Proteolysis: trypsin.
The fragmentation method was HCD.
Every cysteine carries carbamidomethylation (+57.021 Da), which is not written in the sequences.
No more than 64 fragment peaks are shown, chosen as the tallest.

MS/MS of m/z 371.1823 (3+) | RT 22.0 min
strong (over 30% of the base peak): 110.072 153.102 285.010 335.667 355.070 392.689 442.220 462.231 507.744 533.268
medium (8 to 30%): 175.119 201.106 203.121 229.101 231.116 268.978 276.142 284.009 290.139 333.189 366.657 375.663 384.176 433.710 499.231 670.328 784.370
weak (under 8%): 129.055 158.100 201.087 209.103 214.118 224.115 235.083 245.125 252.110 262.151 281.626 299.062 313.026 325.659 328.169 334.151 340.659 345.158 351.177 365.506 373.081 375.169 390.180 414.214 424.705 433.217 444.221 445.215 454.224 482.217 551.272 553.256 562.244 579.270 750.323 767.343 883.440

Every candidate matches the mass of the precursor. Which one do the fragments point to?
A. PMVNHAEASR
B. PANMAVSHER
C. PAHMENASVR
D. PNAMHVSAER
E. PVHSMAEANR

Candidate A.

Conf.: very strong
Peaks accounted for: 533.268 y5, 462.231 y4, 507.744 y9(2+), 110.072 imm(H), 335.667 y6(2+), 392.689 y7(2+), 784.370 y7, 333.189 y3, 201.106 a2, 290.139 b5(2+), 203.121 int(MV-CO), 670.328 y6, 433.710 y8-NH3(2+), 384.176 y7-NH3(2+), 499.231 y9-NH3(2+), 229.101 b2, 175.119 y1, 231.116 int(MV), 444.221 y4-H2O, 252.110 int(NH), 767.343 y7-NH3, 245.125 y2-NH3, 328.169 b3, 351.177 int(VNH), 579.270 b5, 262.151 y2, 325.659 b6(2+), 883.440 y8, 214.118 int(VN), 209.103 int(HA), 345.158 int(MVN), 201.087 int(AE), 365.506 precursor-NH3(3+), 482.217 int(MVNH), 433.217 y8-H2O(2+), 390.180 b7(2+), 281.626 b5-NH3(2+), 224.115 int(NH-CO), 562.244 b5-NH3